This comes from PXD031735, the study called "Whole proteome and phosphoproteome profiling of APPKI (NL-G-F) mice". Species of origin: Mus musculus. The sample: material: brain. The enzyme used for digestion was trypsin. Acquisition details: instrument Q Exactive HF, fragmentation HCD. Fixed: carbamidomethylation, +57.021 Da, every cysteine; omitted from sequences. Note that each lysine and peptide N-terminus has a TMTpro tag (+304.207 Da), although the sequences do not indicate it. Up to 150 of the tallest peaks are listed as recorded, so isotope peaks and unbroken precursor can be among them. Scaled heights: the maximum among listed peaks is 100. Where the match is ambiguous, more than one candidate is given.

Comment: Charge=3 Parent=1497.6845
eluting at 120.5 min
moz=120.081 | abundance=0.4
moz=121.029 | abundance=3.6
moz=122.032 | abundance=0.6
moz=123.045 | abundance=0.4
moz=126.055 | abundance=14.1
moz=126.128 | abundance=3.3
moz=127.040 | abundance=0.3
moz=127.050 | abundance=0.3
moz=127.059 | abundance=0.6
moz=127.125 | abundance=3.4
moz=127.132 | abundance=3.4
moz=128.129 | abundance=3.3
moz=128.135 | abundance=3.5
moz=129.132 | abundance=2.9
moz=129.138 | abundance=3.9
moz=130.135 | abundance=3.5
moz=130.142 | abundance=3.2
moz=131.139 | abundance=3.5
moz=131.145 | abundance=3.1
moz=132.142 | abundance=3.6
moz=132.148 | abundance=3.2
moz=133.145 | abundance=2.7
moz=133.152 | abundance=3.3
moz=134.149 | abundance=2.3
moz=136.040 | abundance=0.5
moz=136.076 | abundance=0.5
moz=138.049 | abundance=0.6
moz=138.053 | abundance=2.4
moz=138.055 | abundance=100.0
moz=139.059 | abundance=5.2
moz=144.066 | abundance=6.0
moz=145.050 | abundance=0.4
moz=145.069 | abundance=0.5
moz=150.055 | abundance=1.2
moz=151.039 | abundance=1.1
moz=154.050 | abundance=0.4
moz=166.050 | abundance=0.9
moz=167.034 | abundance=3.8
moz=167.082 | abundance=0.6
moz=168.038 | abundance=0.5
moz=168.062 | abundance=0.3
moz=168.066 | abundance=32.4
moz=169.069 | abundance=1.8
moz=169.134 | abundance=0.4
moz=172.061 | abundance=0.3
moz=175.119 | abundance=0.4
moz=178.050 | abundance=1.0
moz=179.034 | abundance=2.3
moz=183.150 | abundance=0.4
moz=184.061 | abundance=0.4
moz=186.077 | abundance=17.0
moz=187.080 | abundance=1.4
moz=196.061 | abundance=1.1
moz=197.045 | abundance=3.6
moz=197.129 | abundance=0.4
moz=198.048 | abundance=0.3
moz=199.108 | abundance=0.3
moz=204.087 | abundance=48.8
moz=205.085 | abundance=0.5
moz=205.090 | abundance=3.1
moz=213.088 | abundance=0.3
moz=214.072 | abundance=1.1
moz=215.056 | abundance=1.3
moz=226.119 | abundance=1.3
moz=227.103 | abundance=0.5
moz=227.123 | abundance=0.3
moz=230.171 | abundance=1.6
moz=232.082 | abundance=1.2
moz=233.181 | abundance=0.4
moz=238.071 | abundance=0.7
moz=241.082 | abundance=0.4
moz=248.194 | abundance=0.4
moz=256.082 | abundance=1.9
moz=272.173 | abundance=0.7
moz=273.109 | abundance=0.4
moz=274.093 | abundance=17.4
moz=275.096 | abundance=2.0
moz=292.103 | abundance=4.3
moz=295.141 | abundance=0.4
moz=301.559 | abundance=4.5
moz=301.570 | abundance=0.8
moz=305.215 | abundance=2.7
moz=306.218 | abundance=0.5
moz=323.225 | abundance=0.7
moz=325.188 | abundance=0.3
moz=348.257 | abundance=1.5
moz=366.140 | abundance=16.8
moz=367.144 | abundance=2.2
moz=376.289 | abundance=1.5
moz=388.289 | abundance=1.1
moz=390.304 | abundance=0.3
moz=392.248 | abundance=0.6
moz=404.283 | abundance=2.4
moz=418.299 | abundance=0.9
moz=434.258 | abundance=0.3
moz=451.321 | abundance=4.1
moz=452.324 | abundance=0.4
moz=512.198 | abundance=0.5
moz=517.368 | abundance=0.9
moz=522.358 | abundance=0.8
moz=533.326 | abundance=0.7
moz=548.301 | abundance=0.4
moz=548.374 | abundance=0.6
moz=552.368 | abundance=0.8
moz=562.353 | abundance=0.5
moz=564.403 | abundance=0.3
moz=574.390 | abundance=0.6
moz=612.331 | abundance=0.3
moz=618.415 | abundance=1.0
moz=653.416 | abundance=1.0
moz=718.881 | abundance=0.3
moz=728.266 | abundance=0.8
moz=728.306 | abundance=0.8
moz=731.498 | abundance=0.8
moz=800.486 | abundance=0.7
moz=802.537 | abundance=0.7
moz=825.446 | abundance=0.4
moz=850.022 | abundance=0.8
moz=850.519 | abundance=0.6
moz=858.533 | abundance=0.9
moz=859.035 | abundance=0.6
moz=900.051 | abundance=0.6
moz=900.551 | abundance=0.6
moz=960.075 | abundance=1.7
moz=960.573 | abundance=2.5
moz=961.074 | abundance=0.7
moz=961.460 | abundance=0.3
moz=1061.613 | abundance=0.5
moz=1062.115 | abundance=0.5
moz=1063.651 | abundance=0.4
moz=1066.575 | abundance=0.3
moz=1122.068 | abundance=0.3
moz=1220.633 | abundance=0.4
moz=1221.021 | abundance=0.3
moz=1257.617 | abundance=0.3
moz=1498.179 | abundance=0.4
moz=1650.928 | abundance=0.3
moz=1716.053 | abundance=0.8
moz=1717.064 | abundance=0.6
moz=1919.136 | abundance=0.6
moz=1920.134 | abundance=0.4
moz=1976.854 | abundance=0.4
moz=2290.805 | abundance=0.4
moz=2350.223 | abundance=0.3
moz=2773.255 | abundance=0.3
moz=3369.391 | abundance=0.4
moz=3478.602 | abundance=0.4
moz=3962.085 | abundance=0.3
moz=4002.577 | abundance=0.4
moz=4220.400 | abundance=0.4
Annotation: no assignments
Proposed peptide: none found
Measured neutral mass: 4490.032 Da